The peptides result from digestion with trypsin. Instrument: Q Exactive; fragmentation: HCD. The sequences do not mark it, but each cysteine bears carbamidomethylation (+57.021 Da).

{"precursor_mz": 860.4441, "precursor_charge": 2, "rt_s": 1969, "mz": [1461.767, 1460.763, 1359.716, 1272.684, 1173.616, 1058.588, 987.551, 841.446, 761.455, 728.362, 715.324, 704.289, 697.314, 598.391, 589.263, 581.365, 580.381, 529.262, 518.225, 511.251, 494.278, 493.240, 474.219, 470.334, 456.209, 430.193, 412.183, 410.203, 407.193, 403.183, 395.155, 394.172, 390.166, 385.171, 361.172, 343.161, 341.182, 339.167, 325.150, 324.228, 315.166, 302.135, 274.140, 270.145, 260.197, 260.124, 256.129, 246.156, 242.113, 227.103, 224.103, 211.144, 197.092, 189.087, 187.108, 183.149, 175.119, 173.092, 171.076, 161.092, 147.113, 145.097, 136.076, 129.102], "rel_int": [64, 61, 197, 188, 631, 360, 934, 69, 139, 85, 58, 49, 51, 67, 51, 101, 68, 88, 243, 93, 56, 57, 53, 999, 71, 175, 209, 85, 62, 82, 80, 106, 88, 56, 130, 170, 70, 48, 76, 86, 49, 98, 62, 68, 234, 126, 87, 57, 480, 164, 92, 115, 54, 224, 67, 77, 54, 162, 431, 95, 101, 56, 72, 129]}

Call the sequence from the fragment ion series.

In neutral form, the 2+ precursor at m/z 860.4441 has a mass of 1718.874 Da.

Reading the y ions from the C-terminus, with water plus a proton (19.018) as the start:
y1 147.113: +128.095 = K
y2 260.197: +113.084 = L/I
y4 470.334: +210.137 = perhaps L/I + P (order unknown)
y5 598.391: +128.057 = Q
y6 761.455: +163.064 = Y
y8 987.551: +226.096 = perhaps E + P (order unknown)
y9 1058.588: +71.037 = A
y10 1173.616: +115.028 = D
y11 1272.684: +99.068 = V
y12 1359.716: +87.032 = S
y13 1460.763: +101.047 = T
Step from the last y ion to MH+: 259.12 = perhaps C(+57.02) + V, or K + M, or M + Q (order unknown)

Starting from a proton (1.007), the b series reads from the N-terminus:
b2 189.087: +188.080 = perhaps G + M, or S + T (order unknown)
b3 260.124: +71.037 = A
b4 361.172: +101.048 = T

Result: (188.080 Da)ATSVDA(226.096 Da)YQ(210.137 Da)LK, incomplete where a mass is shown. L is written for L/I.

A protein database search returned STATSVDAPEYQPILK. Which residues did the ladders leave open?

188.080 = ST (calculated 188.080)
226.096 = PE (calculated 226.095)
210.137 = PI (calculated 210.137)
Peptide mass: 1718.873 Da (calculated).

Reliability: 99%
Interpreted peaks:
m/z 147.113: y1
m/z 260.197: y2
m/z 470.334: y4
m/z 598.391: y5
m/z 761.455: y6
m/z 987.551: y8
m/z 494.278: y8^2
m/z 1058.588: y9
m/z 1173.616: y10
m/z 1272.684: y11
m/z 1359.716: y12
m/z 1460.763: y13
m/z 189.087: b2
m/z 260.124: b3
m/z 361.172: b4
m/z 129.102: y1-H2O
m/z 581.365: y5-NH3
m/z 171.076: b2-H2O
m/z 242.113: b3-H2O
m/z 343.161: b4-H2O
m/z 430.193: b5-H2O
m/z 529.262: b6-H2O
m/z 715.324: b8-H2O
m/z 161.092: a2
m/z 145.097: int(TA-CO)
m/z 173.092: int(TA)
m/z 183.149: int(PI-CO)
m/z 187.108: int(SV)
m/z 211.144: int(PI)
m/z 227.103: int(PE)
m/z 256.129: int(TAT-H2O)
m/z 274.140: int(TAT)
m/z 302.135: int(SVD)
m/z 324.228: int(PIL)
m/z 390.166: int(PEY)
m/z 403.183: int(TSVD)
m/z 518.225: int(PEYQ)
m/z 728.362: int(PEYQPI)
m/z 136.076: imm Y
m/z 1461.767: y13 iso1